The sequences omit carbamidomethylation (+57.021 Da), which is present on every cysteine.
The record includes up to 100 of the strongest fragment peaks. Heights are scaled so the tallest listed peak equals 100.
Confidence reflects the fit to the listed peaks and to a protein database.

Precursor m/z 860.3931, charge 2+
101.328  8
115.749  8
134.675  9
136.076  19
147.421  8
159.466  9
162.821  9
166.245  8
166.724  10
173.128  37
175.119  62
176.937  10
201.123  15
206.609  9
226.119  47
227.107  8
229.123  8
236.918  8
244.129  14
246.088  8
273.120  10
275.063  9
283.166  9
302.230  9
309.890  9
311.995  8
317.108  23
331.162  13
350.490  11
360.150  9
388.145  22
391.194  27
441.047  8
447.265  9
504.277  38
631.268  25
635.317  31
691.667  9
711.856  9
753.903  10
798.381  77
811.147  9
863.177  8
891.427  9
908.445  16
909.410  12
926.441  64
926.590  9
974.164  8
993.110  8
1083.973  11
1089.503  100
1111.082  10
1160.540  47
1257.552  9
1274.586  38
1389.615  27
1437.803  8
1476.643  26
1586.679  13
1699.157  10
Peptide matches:
1) (+43.01)-SISDNAYQYMLTDR, probability 0.99
Mods: carbamylation on the N-terminus
Molecular formula: C72H110N20O27S
Monoisotopic mass: 1718.7570 Da
Mass error: +8.5 ppm
Bonds covered: 11 of 13
Assigned peaks: 136.076 = imm(Y), 173.128 = internal-IS-CO, 175.119 = y1, 201.123 = internal-IS, 226.119 = b2-H2O, 244.129 = b2, 273.120 = y2-NH3, 317.108 = internal-SDN, 331.162 = b3, 388.145 = internal-SDNA, 391.194 = y3, 504.277 = y4, 631.268 = b6, 635.317 = y5, 798.381 = y6, 909.410 = y7-NH3, 926.441 = y7, 1089.503 = y8, 1160.540 = y9, 1257.552 = y10-NH3, 1274.586 = y10, 1389.615 = y11, 1476.643 = y12

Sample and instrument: Species of origin: Homo sapiens. Experimental condition: clinical group: histologically normal; time: adult; material: heart; extract: basic reversed-phase peptide fractionation; method: basic reversed-phase fractionation, LTQ Orbitrap Velos; fraction: 05. Fragmentation was carried out by HCD.